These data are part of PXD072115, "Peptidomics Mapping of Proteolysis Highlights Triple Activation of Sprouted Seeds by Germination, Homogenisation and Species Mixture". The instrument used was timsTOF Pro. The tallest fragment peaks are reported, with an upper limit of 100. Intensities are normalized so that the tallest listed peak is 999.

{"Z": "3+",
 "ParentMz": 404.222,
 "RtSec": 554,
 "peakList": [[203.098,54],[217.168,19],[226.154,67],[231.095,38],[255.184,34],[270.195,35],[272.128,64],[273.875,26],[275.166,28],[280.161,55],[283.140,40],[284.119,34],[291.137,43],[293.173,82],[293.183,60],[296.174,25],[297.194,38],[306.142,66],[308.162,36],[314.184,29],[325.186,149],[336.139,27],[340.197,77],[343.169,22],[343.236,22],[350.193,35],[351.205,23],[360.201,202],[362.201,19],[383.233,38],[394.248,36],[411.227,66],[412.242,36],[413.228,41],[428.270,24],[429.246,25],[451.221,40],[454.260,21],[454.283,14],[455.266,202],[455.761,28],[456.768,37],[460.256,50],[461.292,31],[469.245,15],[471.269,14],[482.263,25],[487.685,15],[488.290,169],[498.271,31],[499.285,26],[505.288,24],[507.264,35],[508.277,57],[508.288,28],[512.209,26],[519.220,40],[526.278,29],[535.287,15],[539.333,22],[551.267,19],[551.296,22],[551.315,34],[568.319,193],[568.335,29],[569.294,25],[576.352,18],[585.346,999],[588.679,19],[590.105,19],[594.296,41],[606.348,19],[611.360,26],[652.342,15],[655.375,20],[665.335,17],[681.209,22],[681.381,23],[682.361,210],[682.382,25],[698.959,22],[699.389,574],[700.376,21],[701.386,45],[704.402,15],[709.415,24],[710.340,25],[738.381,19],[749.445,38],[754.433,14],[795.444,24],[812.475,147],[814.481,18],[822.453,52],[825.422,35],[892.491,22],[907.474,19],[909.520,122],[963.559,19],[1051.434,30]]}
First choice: TEAPLNPKANR (99%)
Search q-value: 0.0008
Neutral mass: 1209.644 Da
Interpreted peaks: 226.154 is PK internal | 231.095 is b2 | 284.119 is b3-H2O | 293.173 is y5++ | 325.186 is PLN internal | 340.197 is NPK internal | 343.169 is y3-NH3 | 350.193 is y6++ | 360.201 is y3 | 455.266 is y8++ | 471.269 is y4-NH3 | 482.263 is y9-NH3++ | 488.290 is y4 | 568.319 is y5-NH3 | 585.346 is y5 | 682.361 is y6-NH3 | 699.389 is y6 | 795.444 is y7-NH3 | 812.475 is y7 | 892.491 is y8-NH3 | 909.520 is y8